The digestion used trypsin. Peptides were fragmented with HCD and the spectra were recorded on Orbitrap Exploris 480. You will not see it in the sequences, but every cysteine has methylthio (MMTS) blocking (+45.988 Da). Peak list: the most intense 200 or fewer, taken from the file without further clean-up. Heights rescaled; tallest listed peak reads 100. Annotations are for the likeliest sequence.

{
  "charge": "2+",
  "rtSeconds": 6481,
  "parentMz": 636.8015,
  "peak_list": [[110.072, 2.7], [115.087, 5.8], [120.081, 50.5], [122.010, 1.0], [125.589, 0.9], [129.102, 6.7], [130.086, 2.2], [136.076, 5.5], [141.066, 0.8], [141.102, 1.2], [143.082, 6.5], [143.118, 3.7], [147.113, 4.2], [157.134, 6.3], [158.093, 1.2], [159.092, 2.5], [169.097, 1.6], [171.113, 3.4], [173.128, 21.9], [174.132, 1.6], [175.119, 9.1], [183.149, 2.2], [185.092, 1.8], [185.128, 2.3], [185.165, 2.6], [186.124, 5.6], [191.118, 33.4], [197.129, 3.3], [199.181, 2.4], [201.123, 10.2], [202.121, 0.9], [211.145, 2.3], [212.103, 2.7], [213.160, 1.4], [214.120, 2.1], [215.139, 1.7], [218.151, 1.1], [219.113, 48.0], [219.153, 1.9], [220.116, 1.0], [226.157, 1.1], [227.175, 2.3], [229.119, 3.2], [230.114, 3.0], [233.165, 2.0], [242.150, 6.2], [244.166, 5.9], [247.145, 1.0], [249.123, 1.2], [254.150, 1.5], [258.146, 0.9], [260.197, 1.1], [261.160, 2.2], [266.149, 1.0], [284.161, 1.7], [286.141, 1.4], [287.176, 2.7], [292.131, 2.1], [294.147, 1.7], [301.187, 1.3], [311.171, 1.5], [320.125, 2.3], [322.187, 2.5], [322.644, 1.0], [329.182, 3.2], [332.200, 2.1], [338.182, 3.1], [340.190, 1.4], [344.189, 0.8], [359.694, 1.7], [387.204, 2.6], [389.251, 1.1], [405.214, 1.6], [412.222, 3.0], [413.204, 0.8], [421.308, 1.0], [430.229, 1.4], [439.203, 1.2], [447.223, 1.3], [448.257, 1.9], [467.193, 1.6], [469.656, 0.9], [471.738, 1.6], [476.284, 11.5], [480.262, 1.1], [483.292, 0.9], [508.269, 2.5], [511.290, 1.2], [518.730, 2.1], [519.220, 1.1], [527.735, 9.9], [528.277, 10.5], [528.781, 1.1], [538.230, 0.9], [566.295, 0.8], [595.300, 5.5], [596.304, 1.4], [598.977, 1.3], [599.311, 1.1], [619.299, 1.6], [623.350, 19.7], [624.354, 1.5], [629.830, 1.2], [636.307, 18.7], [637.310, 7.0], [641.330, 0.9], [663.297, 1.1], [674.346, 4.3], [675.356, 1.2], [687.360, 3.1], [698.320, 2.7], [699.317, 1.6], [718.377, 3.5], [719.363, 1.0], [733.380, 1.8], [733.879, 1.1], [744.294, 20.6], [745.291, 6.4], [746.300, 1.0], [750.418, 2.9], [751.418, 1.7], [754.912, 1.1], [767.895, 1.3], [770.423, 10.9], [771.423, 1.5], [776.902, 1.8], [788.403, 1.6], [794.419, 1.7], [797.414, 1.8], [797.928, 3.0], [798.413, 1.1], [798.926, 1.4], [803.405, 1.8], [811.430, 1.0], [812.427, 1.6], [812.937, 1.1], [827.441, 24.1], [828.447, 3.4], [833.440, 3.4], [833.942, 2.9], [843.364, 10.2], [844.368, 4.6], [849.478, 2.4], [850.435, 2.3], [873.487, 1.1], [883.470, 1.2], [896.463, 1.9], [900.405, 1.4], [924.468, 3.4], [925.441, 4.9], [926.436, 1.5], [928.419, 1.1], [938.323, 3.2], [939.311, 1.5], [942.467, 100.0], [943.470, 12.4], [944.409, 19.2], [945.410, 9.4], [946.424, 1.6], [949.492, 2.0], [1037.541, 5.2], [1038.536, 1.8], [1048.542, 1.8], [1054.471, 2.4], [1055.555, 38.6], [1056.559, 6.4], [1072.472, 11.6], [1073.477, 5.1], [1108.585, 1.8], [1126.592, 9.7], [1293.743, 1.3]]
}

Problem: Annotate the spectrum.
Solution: 175.12 = y1 +R, 322.19 = y2 +F, 508.27 = y3 +W, 595.30 = y4 +S, 744.29 = y5 +C, 843.36 = y6 +V, 944.41 = y7 +T, 1072.47 = y8 +Q, 201.12 = b2 +SL, 329.18 = b3 +Q, 430.23 = b4 +T, 158.09 = y1-NH3, 527.74 = y8-H2O++, 311.17 = b3-H2O, 412.22 = b4-H2O, 413.20 = b4-NH3, 511.29 = b5-H2O, 173.13 = a2, 301.19 = a3, 120.08 = imm(F), 159.09 = imm(W), 174.13 = a2 isotope, 596.30 = y4 isotope, 745.29 = y5 isotope, 746.30 = y5 2nd isotope, 844.37 = y6 isotope, 945.41 = y7 isotope, 1073.48 = y8 isotope

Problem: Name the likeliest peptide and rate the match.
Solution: SLQTVCSWFR - 0.99

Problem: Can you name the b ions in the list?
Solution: b2, b3 and b4.

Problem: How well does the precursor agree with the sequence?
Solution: Calculation gives m/z 636.7968, hence an error of +7.3 ppm.